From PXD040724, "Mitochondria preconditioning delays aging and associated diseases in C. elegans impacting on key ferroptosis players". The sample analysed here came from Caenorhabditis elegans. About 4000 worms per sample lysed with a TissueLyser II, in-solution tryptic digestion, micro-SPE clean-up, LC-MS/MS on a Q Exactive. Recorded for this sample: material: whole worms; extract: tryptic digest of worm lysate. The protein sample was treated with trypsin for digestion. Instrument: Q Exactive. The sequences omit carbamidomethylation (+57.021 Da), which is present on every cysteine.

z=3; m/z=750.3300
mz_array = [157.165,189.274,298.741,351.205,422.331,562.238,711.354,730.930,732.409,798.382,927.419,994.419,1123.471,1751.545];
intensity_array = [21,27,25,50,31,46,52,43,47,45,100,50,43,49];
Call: YYDHTQSVEAQESYCLQK - strong
Theoretical neutral mass: 2247.9743 Da; Precursor mass error: -2.7 ppm; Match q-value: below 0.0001; Protein match: PAN domain protein (noah-2, Q9XUE5); Position in protein: 230-247; Organism: Caenorhabditis elegans; Precursor neutral mass: 2247.968 Da; Order not fixed by the main ion series: Y1-V8, A10-Q11, Y14-K18
Identified fragments: 927.42 y7; 711.35 y5; 994.42 b8; 562.24 b9^2; 798.38 y6; 1123.47 b9